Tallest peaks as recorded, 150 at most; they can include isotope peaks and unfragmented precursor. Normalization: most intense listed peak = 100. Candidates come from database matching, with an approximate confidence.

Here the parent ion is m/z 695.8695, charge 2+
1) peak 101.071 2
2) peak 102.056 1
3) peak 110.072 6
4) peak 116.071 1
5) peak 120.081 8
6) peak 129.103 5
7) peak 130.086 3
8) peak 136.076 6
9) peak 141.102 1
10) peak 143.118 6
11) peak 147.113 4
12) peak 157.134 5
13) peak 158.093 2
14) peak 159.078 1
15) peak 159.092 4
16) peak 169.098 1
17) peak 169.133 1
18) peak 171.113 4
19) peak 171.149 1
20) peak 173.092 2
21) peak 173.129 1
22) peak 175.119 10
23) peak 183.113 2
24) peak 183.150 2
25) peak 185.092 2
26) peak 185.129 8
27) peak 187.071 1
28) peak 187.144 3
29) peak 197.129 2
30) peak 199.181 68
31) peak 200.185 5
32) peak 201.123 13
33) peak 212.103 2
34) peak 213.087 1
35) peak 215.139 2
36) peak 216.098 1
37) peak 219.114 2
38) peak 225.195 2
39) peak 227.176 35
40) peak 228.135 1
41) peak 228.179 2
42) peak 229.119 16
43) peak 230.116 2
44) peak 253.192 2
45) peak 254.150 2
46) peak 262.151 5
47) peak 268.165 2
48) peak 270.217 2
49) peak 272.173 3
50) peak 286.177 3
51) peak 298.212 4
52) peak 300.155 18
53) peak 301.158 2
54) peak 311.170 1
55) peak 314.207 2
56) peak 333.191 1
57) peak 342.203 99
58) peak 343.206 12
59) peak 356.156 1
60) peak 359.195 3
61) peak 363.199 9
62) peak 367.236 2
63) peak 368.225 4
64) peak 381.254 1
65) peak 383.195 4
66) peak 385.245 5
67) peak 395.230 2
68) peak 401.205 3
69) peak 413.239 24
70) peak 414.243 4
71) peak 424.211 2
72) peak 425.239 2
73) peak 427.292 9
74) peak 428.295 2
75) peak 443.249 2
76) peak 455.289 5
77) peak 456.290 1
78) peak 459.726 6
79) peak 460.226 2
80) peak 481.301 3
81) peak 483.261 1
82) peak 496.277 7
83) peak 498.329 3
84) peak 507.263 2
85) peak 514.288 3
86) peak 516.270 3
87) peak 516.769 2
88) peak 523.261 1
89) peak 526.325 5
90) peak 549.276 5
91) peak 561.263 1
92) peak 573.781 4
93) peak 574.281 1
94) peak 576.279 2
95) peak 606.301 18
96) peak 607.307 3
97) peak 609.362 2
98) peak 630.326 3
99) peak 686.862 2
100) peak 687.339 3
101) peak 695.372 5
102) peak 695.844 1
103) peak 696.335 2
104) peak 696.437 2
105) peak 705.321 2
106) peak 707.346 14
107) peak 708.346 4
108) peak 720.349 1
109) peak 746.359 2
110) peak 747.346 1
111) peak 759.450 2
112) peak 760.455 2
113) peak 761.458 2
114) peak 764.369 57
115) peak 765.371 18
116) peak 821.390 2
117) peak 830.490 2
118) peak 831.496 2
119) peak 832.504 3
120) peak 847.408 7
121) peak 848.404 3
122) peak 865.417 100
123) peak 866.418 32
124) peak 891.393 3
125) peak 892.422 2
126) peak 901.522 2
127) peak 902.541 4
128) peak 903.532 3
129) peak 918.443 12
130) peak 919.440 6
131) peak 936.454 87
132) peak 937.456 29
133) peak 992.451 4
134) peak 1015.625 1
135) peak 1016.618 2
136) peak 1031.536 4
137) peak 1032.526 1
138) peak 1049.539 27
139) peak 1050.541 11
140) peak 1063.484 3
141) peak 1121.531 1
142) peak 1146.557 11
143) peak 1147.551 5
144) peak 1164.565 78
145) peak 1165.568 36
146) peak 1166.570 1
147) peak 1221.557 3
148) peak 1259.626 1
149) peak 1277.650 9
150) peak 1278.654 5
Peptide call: ILDLATGTGWTSR
Match confidence: 99%
Formula: C61H99N17O20
Monoisotopic mass: 1389.7252 Da
Bonds covered: 12 of 12
Protein: Class I SAM-dependent methyltransferase (EHO51_17880, A0A3G8MAP6)
Location: 49-61
Observed mass: 1389.724 Da
Order not shown by the fragments: none
Peak annotations: 175.119 = y1; 262.151 = y2; 363.199 = y3; 549.276 = y4; 606.301 = y5; 707.346 = y6; 764.369 = y7; 865.417 = y8; 936.454 = y9; 1049.539 = y10; 1164.565 = y11; 1277.650 = y12; 227.176 = b2; 342.203 = b3; 455.289 = b4; 526.325 = b5; 158.093 = y1-NH3; 746.359 = y7-H2O; 747.346 = y7-NH3; 847.408 = y8-H2O; 424.211 = y8-H2O++; 918.443 = y9-H2O; 459.726 = y9-H2O++; 1031.536 = y10-H2O; 516.270 = y10-H2O++; 1146.557 = y11-H2O; 573.781 = y11-H2O++; 630.326 = y12-H2O++; 609.362 = b6-H2O; 199.181 = a2; 314.207 = a3; 427.292 = a4; 498.329 = a5; 686.862 = parent-H2O++; 157.134 = int(LA-CO); 159.078 = int(TG); 173.092 = int(AT); 185.129 = int(LA); 201.123 = int(LD-CO); 212.103 = int(ATG-H2O); 216.098 = int(GTG); 229.119 = int(LD); 230.116 = int(ATG); 268.165 = int(LAT-H2O); 286.177 = int(LAT); 300.155 = int(DLA); 401.205 = int(DLAT); 413.239 = int(LDLA); 159.092 = imm. W; 200.185 = a2 iso1; 228.179 = b2 iso1; 301.158 = int(DLA) iso1; 343.206 = b3 iso1; 414.243 = int(LDLA) iso1; 428.295 = a4 iso1; 456.290 = b4 iso1; 460.226 = y9-H2O++ iso1; 516.769 = y10-H2O++ iso1; 574.281 = y11-H2O++ iso1; 607.307 = y5 iso1; 708.346 = y6 iso1; 765.371 = y7 iso1; 848.404 = y8-H2O iso1; 866.418 = y8 iso1; 919.440 = y9-H2O iso1; 937.456 = y9 iso1; 1050.541 = y10 iso1; 1147.551 = y11-H2O iso1; 1165.568 = y11 iso1; 1166.570 = y11 iso2; 1278.654 = y12 iso1

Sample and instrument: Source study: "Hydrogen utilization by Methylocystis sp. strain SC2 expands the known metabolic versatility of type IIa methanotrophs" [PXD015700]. The sample was taken from Methylocystis hydrogenophila. Cleaved with trypsin. Acquired on Q Exactive.